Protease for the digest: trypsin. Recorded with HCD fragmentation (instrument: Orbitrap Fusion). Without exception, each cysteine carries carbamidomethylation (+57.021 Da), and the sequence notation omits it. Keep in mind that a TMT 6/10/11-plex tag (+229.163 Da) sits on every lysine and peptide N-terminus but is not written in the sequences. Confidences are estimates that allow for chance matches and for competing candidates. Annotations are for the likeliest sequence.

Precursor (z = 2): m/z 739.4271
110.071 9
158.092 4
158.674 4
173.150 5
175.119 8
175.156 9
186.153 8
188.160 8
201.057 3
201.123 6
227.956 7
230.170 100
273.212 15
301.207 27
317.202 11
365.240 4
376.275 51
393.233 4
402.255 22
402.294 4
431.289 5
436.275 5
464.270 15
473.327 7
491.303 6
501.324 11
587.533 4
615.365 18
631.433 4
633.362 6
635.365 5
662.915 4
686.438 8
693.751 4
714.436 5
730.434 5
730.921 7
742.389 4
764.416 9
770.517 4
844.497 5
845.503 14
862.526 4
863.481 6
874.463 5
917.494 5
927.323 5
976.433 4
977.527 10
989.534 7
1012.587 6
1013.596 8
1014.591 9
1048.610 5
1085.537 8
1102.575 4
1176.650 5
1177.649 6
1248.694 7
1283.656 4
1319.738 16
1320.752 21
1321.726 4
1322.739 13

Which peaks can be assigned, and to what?
y1 +K = 376.275, y2 +D = 491.303, y4 +CL = 764.416, y5 +V = 863.481, y6 +N = 977.527, y8 +TV = 1177.649, b1 +A = 301.207, b2 +T = 402.255, b3 +V = 501.324, b4 +N = 615.365, b5 +V = 714.436, b6 +C = 874.463, b8 +LD = 1102.575, a1 = 273.212, a3 = 473.327, a5 = 686.438, cleaved tag = 230.170

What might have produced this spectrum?
ATVNVCLDK
ID confidence: very high, 99%
Not ruled out: -